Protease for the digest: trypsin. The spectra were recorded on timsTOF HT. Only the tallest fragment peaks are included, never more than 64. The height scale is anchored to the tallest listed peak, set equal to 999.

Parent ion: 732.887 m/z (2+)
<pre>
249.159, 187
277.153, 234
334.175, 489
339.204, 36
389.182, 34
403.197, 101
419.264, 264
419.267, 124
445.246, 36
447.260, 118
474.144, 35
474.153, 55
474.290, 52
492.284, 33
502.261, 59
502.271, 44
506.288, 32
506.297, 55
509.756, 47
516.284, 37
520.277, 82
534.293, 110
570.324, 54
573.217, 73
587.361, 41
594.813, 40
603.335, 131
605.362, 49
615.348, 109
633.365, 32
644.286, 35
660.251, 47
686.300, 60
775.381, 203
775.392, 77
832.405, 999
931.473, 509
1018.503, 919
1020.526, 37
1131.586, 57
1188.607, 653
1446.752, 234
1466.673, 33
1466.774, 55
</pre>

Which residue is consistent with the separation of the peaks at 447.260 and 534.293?
The match is serine (S): gap 87.033, residue mass 87.032.

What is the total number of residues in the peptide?
It contains 14 residues.

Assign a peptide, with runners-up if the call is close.
YIGISVGGDEDVLK
Match confidence: 0.99
Next best: none

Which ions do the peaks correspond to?
- a2, 249.159
- b2, 277.153
- b3, 334.175
- a4, 419.264
- b4, 447.260
- y4, 474.290
- a5, 506.297
- y10^2, 509.756
- b5-H2O, 516.284
- b5, 534.293
- y12^2, 594.813
- y5, 603.335
- a6, 605.362
- b6-H2O, 615.348
- b6, 633.365
- y7, 775.381
- y8, 832.405
- y9, 931.473
- y10, 1018.503
- y11, 1131.586
- y12, 1188.607

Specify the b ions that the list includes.
b2, b3, b4, b5 and b6.

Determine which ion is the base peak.
The ion observed at m/z 832.405 is y8. It represents the last 8 residues (GGDEDVLK), charge 1+.

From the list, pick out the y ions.
y4, y5, y7, y8, y9, y10, y11 and y12.